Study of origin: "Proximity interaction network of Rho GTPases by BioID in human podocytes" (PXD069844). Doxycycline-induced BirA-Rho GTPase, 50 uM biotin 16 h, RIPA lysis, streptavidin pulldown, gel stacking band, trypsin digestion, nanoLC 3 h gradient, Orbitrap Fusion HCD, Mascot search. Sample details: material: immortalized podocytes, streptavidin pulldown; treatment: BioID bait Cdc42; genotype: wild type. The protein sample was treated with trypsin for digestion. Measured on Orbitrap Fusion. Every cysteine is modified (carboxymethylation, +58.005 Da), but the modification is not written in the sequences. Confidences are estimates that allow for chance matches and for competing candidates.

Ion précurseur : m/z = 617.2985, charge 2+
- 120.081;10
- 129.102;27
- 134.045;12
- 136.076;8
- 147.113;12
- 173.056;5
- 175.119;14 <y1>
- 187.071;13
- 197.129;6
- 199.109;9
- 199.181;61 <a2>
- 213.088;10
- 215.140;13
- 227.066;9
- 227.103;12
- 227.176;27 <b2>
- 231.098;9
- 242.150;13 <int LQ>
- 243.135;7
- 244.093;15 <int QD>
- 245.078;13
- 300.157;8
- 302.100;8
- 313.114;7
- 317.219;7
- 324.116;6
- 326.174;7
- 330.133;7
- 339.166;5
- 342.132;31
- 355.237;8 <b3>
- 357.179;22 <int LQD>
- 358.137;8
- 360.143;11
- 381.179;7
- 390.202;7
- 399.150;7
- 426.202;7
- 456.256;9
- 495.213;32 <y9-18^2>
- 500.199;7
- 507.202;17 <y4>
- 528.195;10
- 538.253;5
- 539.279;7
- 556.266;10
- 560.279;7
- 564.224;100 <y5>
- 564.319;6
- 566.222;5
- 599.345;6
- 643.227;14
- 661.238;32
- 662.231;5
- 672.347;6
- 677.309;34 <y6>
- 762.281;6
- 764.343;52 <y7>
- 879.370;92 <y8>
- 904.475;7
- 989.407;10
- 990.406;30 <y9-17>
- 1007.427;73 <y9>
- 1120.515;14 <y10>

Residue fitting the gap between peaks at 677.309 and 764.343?
The separation is 87.034, consistent with serine (S) at residue mass 87.032.

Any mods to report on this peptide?
No, there is none to report.

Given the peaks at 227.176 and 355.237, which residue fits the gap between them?
The distance between the peaks is 128.061, which fits the residue mass of glutamine (Q), 128.059.

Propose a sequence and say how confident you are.
ILQDSLGGNCR [0.99]